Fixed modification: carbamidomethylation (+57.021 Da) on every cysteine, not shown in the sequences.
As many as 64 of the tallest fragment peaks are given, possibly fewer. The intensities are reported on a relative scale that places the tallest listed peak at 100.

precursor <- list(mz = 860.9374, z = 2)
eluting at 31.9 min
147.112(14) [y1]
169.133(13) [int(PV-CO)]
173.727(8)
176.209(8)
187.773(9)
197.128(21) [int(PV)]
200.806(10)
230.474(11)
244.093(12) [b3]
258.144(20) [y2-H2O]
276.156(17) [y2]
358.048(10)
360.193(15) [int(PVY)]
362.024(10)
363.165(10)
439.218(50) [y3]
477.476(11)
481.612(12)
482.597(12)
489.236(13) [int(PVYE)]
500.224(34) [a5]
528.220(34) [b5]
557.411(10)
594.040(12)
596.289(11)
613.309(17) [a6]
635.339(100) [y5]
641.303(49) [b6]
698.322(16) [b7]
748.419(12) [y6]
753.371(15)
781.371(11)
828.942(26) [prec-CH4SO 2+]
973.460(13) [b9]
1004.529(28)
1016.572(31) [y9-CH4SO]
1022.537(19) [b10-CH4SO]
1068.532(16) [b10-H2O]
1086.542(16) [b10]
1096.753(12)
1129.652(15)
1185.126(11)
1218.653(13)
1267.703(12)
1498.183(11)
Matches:
1. GADFHLGM(ox)KIPVYEK, secure
Explained intensity: 67%
From protein: OmpA/MotB domain protein (Fjoh_2321, A5FHI0)
Location: 440-454
Stretches of unproven order: G1-D3, F4-H5, M8-K9, P11-V12

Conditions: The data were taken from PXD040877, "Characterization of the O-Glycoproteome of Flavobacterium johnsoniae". Organism(s): Flavobacterium johnsoniae UW101. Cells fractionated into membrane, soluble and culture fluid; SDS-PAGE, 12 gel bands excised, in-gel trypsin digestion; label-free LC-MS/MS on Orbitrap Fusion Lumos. Experimental condition: strain: UW101; extract: SDS-PAGE gel bands, trypsin digest. Enzyme: trypsin. Tandem mass spectra were obtained on Orbitrap Fusion Lumos.